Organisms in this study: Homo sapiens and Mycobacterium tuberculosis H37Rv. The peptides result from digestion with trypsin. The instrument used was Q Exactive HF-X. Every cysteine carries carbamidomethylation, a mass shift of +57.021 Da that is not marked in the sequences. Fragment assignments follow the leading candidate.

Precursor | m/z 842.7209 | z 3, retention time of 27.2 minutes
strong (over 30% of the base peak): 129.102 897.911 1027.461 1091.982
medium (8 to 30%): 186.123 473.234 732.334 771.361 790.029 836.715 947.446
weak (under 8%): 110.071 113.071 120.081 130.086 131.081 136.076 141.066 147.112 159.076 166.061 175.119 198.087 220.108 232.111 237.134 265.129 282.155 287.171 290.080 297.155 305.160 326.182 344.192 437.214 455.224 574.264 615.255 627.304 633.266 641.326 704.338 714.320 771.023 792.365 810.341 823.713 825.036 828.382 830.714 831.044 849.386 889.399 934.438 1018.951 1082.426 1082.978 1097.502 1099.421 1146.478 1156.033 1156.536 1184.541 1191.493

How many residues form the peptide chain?
22 residues.

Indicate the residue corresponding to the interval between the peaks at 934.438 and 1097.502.
Spacing 163.064 -> tyrosine (Y), residue mass 163.063.

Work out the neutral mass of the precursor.
Computed: 2525.141 Da. Method: (m/z − 1.00728) × 3.

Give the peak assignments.
897.911: y15 2+, 1091.982: y18 2+, 1027.461: y17 2+, 186.123: int GK, 947.446: y16 2+, 836.715: precursor-H2O 3+, 732.334: b7, 473.234: b5, 771.361: y19 3+ 13C, 790.029: y20 3+, 889.399: y15-NH3 2+, 175.119: y1, 326.182: b4-H2O, 455.224: b5-H2O, 1082.978: y18-H2O 2+, 771.023: y19 3+, 1184.541: y20 2+, 633.266: b6, 627.304: y10 2+, 1018.951: y17-NH3 2+, 704.338: a7, 849.386: y14 2+, 792.365: y13 2+, 344.192: b4, 714.320: b7-H2O, 1097.502: y9, 1156.536: y19 2+ 13C, 159.076: b2, 934.438: y8, 136.076: immonium Y, 198.087: b3-H2O, 823.713: y21 3+, 290.080: int EC, 131.081: a2, 305.160: y2-NH3, 141.066: b2-H2O, 287.171: int TGK, 615.255: b6-H2O, 1156.033: y19 2+, 120.081: immonium F

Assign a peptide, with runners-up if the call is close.
GTGKECVPNSNERYYGYTGAFR
Probability: 99%